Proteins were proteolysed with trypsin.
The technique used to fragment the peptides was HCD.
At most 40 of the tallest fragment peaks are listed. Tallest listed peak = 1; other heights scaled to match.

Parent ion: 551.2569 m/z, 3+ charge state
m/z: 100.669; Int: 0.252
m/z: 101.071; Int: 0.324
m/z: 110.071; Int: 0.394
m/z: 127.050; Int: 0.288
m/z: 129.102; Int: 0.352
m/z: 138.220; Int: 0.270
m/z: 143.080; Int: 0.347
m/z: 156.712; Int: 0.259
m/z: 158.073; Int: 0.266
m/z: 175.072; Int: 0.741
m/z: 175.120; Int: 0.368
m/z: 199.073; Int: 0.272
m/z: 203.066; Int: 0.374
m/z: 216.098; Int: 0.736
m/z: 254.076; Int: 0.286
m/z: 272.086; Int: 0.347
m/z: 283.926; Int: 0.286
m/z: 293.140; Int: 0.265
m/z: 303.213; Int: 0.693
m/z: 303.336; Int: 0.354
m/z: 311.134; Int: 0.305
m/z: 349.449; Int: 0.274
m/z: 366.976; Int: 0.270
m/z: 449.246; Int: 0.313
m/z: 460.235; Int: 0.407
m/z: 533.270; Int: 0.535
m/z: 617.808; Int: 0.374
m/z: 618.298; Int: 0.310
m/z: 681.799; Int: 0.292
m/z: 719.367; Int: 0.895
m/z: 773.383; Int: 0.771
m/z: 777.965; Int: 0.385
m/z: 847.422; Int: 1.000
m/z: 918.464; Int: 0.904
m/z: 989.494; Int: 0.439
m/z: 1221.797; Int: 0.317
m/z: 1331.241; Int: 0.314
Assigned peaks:
y1: 175.120
y2: 303.213
y4: 533.270
y6: 719.367
y8: 847.422
y9: 918.464
y10: 989.494
y13(2+): 617.808
b2: 203.066
y7-NH3: 773.383
b3-H2O: 272.086
a2: 175.072
int. AA: 143.080
int. SQ: 216.098
imm(Q): 101.071
Hits:
* DSSQSSAAAGASVDDKR (99%)
Mods: none
Formula: C63H106N22O30
Theoretical neutral mass: 1650.7445 Da
Share of listed intensity explained: 57%
Cleavages seen: 9 of 16
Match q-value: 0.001
Precursor neutral mass: 1650.749 Da
Order taken from the database: D1-S2, S3-Q4, S5-A7, G10-A11, S12-V13